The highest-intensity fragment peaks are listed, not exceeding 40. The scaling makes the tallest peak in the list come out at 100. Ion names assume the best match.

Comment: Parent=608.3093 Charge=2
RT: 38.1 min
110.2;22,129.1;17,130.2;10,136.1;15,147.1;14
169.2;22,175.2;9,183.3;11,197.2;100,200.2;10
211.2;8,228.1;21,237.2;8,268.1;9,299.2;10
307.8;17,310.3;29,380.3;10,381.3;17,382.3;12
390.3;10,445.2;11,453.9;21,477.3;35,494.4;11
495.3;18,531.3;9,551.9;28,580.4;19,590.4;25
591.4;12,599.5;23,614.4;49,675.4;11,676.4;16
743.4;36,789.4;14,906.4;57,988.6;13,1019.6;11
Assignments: [(175.2, "y1"), (390.3, "y4"), (477.3, "y5"), (614.4, "y6"), (307.8, "y6 2+"), (743.4, "y7"), (906.4, "y8"), (453.9, "y8 2+"), (1019.6, "y9"), (197.2, "b2"), (310.3, "b3"), (169.2, "a2"), (599.5, "parent-H2O 2+"), (110.2, "Imm-H"), (136.1, "Imm-Y")]
Hits:
1. (+26.02)-IGIYEHSSAGR: 65%
2. something unlisted: 35%
Neutral mass: 1214.604 Da

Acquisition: The sample was taken from Salmonella phage SPN3US. The sample: material: cells; medium: M9CA medium with glucose. The enzyme used for digestion was trypsin. Source instrument: Orbitrap Fusion Lumos. Fragments were measured at unit resolution, so match them within 0.5 m/z.